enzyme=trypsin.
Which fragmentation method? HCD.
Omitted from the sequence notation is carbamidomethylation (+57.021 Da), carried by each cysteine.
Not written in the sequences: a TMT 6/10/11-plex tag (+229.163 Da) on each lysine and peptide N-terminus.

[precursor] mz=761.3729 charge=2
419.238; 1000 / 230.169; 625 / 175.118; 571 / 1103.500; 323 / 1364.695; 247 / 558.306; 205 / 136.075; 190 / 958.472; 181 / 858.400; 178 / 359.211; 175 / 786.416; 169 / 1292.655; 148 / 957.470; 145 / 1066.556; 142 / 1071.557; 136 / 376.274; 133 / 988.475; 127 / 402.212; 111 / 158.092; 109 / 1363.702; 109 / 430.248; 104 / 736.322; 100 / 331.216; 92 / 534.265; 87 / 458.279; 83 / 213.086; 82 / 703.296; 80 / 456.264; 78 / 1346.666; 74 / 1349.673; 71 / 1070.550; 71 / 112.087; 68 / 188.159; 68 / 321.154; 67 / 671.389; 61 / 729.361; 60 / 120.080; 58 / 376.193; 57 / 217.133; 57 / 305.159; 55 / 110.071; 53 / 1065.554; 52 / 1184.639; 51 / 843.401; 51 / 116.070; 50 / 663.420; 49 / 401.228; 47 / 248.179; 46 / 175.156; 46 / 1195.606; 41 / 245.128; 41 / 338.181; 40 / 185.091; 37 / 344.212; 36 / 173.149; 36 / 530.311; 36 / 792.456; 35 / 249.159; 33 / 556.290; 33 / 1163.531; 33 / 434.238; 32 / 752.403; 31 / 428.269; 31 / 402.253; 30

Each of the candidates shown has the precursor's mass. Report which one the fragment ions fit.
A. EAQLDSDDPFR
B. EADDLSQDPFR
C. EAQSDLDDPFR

A. Matches (b and y ions) = 12 for A, 8 for B and 9 for C.

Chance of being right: 0.99
Peaks accounted for:
175.12  y1
419.24  y3
534.27  y4
736.32  y6
1163.53  y10
359.21  b1
430.25  b2
558.31  b3
671.39  b4
786.42  b5
988.48  b7
1103.50  b8
158.09  y1-NH3
305.16  y2-NH3
401.23  y3-H2O
402.21  y3-NH3
331.22  a1
402.25  a2
530.31  a3
185.09  internal-DP-CO
213.09  internal-DP
217.13  internal-PF-CO
245.13  internal-PF
112.09  imm R-NH3
120.08  imm F
230.17  tag ion